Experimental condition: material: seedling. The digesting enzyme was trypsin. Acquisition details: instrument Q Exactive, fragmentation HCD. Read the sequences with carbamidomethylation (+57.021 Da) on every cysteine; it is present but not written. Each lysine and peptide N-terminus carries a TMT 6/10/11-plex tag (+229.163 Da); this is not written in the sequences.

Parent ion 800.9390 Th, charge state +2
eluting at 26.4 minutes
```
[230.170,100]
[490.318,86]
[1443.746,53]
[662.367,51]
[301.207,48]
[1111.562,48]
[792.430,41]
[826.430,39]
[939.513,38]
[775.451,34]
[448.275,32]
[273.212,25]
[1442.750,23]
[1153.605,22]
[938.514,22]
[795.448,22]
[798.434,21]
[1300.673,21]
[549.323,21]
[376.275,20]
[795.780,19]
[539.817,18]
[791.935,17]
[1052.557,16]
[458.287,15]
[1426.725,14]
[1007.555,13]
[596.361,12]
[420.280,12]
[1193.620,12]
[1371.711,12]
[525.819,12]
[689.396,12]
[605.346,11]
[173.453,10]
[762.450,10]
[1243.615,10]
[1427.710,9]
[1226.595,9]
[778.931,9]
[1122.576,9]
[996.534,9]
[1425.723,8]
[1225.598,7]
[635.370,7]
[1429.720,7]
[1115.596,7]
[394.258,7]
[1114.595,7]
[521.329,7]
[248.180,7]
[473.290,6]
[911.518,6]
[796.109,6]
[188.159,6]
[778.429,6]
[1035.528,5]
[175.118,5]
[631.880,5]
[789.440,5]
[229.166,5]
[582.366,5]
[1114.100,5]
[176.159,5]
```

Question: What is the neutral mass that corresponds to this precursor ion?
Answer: 1599.863 Da [(m/z − 1.00728) × 2].

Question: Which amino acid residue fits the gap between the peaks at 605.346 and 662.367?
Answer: The interval measures 57.021 and matches glycine (G), residue mass 57.021.

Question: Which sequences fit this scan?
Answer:
- AFTNYLGDNK (99%)

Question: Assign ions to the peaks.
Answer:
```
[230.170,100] whole tag
[490.318,86] y2
[1443.746,53] ?
[662.367,51] y4
[301.207,48] b1
[1111.562,48] b8
[792.430,41] p-NH3 2+
[826.430,39] b5
[939.513,38] b6
[775.451,34] y5
[448.275,32] b2
[273.212,25] a1
[1442.750,23] ?
[1153.605,22] y8
[938.514,22] y6
[795.448,22] ?
[798.434,21] a5
[1300.673,21] y9
[549.323,21] b3
[376.275,20] y1
[795.780,19] ?
[539.817,18] ?
[791.935,17] p-H2O 2+
[1052.557,16] y7
[458.287,15] ?
[1426.725,14] ?
[1007.555,13] ?
[596.361,12] ?
[420.280,12] a2
[1193.620,12] ?
[1371.711,12] ?
[525.819,12] ?
[689.396,12] ?
[605.346,11] y3
[173.453,10] ?
[762.450,10] ?
[1243.615,10] ?
[1427.710,9] ?
[1226.595,9] b9 isotope
[778.931,9] ?
[1122.576,9] ?
[996.534,9] b7
[1425.723,8] ?
[1225.598,7] b9
[635.370,7] ?
[1429.720,7] ?
[1115.596,7] ?
[394.258,7] ?
[1114.595,7] ?
[521.329,7] a3
[248.180,7] ?
[473.290,6] y2-NH3
[911.518,6] a6
[796.109,6] ?
[188.159,6] ?
[778.429,6] ?
[1035.528,5] y7-NH3
[175.118,5] ?
[631.880,5] ?
[789.440,5] ?
[229.166,5] ?
[582.366,5] ?
[1114.100,5] ?
[176.159,5] ?
```

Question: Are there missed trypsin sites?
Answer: Zero missed sites.

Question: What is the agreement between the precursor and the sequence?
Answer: m/z (calc) = 800.9404; error = -1.8 ppm.